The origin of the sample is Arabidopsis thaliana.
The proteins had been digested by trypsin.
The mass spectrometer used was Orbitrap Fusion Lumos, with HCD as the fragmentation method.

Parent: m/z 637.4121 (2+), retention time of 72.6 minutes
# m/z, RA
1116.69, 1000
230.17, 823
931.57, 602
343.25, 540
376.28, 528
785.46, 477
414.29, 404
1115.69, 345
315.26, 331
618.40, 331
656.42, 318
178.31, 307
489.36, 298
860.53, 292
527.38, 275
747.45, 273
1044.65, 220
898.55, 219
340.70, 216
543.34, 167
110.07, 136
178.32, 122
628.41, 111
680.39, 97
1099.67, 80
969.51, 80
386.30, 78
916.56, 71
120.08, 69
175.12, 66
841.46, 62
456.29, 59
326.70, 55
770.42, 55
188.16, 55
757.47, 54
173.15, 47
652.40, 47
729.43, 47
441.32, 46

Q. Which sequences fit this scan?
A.
- (+229.16)-LALEEIK(+229.16): 99%

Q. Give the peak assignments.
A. {"230.17": "tag ion", "931.57": "y6", "343.25": "b1", "376.28": "y1", "785.46": "b5", "414.29": "b2", "315.26": "a1", "618.40": "y3", "656.42": "b4", "489.36": "y2", "860.53": "y5", "527.38": "b3", "747.45": "y4", "898.55": "b6", "628.41": "prec-H2O 2+", "386.30": "a2", "757.47": "a5", "729.43": "y4-H2O"}

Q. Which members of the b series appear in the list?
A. b1, b2, b3, b4, b5 and b6.